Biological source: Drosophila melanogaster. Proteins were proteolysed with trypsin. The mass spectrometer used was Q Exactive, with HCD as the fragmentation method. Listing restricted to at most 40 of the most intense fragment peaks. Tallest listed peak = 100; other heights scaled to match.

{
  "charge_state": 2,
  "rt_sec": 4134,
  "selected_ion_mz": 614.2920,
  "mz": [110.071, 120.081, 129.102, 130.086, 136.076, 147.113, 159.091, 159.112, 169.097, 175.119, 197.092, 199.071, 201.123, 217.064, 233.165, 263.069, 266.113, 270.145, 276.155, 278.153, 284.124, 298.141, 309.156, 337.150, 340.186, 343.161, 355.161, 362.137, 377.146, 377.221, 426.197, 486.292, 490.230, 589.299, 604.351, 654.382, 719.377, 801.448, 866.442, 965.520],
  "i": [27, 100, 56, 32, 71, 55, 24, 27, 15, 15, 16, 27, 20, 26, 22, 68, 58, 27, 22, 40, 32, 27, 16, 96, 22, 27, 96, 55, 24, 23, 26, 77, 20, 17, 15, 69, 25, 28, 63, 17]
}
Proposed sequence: M(ox)DVFDNLVMK
Certainty: almost certain
Other candidates: nothing close
Modifications: oxidation on M1; Formula: C53H86N12O17S2; Calculated mass: 1226.5675 Da; Precursor error: +1.6 ppm; Cleavages seen: 7 of 9; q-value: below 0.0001; Source protein: ADP-ribosylarginine hydrolase CG2909 (CG2909, Q9W2W5); Protein positions: 296-305; Organism: Drosophila melanogaster; Precursor neutral mass: 1226.569 Da; Residues the ladder does not order: M1-D2, N6-L7
Labelled peaks: F immonium (120.081); y1-H2O (129.102); y1-NH3 (130.086); y1 (147.113); b2-CH4SO (199.071); b2 (263.069); y2 (278.153); b3-CH4SO (298.141); int. DNL (343.161); b3 (362.137); int. FDN (377.146); y3 (377.221); int. FDNL (490.230); y5 (604.351); y6 (719.377); y7 (866.442); y8 (965.520)